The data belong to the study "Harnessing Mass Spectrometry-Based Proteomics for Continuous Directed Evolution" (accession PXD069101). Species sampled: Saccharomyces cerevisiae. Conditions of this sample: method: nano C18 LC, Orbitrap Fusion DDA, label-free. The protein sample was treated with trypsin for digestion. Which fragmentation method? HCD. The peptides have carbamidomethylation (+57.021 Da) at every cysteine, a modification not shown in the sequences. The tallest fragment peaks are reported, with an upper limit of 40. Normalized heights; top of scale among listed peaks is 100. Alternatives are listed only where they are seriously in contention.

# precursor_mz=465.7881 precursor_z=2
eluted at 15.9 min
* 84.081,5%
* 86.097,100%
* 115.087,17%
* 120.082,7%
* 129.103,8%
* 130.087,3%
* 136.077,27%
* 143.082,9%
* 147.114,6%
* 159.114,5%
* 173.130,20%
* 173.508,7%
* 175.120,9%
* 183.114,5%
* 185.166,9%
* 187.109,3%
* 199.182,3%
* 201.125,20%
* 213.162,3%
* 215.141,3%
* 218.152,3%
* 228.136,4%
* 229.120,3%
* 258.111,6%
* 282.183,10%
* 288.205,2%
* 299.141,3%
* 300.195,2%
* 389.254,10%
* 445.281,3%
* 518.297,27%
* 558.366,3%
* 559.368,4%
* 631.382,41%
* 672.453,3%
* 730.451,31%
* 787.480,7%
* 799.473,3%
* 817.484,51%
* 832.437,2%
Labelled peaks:
86.097  immonium L/I
159.114  int SV-28
173.130  a2
175.120  y1
183.114  b2-18
185.166  int VI-28
187.109  int SV
201.125  b2
213.162  int VI
215.141  int TI
282.183  b3-18
288.205  y2
300.195  b3
389.254  y3
518.297  y4
631.382  y5
730.451  y6
799.473  y7-18
817.484  y7
Peptide call: ISVIETIR (prob. 0.99)
PTMs: none
Theoretical neutral mass: 929.5546 Da
Matched intensity: 73%
Protein: 26S proteasome regulatory subunit RPN5 (RPN5, Q12250)
Protein positions: 116-123
Order taken from the database: none